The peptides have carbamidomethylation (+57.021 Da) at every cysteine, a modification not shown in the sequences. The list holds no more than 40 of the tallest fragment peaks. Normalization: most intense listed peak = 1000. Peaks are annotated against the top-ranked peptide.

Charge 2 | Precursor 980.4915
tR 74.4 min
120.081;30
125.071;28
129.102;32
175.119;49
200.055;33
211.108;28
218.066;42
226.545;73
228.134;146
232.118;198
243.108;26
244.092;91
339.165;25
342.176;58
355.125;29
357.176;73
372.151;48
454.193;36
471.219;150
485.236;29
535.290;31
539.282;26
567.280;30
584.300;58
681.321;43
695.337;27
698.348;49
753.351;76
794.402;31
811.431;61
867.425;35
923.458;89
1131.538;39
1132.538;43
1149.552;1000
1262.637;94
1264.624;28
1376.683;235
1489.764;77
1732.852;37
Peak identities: 175.119: y1+, 753.351: y6+, 923.458: y8+, 1149.552: y10+, 1262.637: y11+, 1376.683: y12+, 1489.764: y13+, 1732.852: y15+, 228.134: b2+, 342.176: b3+, 471.219: b4+, 584.300: b5+, 698.348: b6+, 811.431: b7+, 1131.538: y10-H2O+, 211.108: b2-NH3+, 454.193: b4-NH3+, 567.280: b5-NH3+, 681.321: b6-NH3+, 794.402: b7-NH3+, 243.108: QN internal, 244.092: NE internal, 339.165: NEI-H2O internal, 357.176: NEI internal, 372.151: QNE internal, 485.236: QNEI internal, 120.081: imm F, 1132.538: y10-H2O+ M+1
ID: VQNEINIPEGISFSQER, secure, 99%
Mods: none; Precursor mass error: -0.7 ppm; Intensity explained: 83%; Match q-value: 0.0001; Observed mass: 1958.968 Da

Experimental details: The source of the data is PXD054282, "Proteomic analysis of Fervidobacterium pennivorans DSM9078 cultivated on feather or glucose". In terms of species, the sample is from Fervidobacterium pennivorans DSM 9078. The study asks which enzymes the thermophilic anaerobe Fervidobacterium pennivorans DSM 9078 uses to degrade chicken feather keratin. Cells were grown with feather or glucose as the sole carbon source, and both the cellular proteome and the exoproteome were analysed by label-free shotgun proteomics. Recorded for this sample: strain: DSM 9078; genome: CP003260. The sample was digested using trypsin. Measured on Orbitrap Exploris 480.